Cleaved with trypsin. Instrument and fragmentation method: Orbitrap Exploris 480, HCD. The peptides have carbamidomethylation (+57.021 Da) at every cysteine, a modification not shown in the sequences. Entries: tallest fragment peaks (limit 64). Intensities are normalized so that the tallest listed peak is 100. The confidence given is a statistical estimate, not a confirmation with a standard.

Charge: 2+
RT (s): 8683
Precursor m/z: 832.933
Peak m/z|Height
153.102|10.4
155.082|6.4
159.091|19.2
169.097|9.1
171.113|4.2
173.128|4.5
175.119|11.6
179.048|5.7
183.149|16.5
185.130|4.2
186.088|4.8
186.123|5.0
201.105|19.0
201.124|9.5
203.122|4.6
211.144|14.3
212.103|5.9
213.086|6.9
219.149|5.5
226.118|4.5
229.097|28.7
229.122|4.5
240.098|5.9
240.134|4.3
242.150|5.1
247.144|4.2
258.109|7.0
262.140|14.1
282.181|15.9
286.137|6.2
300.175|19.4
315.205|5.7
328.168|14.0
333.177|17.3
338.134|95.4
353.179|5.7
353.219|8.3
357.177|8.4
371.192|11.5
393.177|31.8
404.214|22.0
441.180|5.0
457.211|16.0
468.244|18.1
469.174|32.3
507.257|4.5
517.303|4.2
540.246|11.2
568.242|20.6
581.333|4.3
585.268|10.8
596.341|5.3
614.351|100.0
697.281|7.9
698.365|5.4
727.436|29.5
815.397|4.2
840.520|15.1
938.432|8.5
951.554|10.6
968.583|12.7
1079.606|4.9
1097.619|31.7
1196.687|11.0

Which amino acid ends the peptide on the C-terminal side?
K, lysine.

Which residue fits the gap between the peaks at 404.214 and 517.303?
Observed difference: 113.089. Matching residue: leucine or isoleucine (L/I). Residue mass: 113.084.

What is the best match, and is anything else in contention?
* (pyro)-QEPMVEQLLPLAADK [high, 99%]

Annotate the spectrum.
262.140 -> y2, 333.177 -> y3, 404.214 -> y4, 517.303 -> y5, 614.351 -> y6, 727.436 -> y7, 840.520 -> y8, 968.583 -> y9, 1097.619 -> y10, 1196.687 -> y11, 338.134 -> b3, 469.174 -> b4, 568.242 -> b5, 697.281 -> b6, 938.432 -> b8, 596.341 -> y6-18, 951.554 -> y9-17, 1079.606 -> y10-18, 213.086 -> a2, 441.180 -> a4, 540.246 -> a5, 183.149 -> internal-LP-28, 185.130 -> internal-LA, 211.144 -> internal-LP, 240.098 -> internal-EQ-18, 242.150 -> internal-QL, 258.109 -> internal-EQ, 282.181 -> internal-PLA, 328.168 -> internal-PMV, 353.179 -> internal-EQL-18, 353.219 -> internal-PLAA, 357.177 -> internal-VEQ, 371.192 -> internal-EQL, 457.211 -> internal-EPMV, 468.244 -> internal-PLAAD, 585.268 -> internal-PMVEQ